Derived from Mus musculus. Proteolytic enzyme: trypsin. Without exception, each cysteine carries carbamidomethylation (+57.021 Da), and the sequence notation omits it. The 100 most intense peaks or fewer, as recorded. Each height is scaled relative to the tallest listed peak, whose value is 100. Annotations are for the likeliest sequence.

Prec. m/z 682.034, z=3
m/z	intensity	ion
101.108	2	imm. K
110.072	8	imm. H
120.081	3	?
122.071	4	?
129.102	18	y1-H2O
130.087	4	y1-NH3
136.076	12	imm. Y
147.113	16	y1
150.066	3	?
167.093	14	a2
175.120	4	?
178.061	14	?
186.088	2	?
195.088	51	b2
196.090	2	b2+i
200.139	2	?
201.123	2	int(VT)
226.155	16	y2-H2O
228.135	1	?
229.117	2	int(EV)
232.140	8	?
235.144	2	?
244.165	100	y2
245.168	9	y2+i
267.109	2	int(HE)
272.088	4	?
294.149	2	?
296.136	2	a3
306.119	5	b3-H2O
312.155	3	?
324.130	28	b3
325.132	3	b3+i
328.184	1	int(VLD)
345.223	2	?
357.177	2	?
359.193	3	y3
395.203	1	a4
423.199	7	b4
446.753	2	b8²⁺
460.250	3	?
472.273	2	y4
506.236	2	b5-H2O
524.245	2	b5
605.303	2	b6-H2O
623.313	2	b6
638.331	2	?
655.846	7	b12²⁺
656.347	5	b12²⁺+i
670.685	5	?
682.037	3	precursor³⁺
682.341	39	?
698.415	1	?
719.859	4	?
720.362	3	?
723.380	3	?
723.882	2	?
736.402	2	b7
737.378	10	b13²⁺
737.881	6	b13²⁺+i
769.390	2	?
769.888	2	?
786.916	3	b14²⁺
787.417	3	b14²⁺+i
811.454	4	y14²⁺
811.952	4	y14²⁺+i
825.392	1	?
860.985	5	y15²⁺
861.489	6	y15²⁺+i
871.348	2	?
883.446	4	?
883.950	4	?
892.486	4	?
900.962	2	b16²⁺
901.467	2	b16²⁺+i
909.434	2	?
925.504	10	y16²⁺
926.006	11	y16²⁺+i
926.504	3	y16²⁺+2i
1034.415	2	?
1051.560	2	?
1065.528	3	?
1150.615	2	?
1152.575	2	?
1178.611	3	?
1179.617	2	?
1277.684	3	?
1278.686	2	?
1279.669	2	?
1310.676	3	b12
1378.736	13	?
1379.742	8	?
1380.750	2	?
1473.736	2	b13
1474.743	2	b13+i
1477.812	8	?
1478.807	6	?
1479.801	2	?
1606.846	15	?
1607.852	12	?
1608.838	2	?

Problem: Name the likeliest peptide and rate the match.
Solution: {"GHEVTVLRPSAYYVLDPK": "confident, 99%"}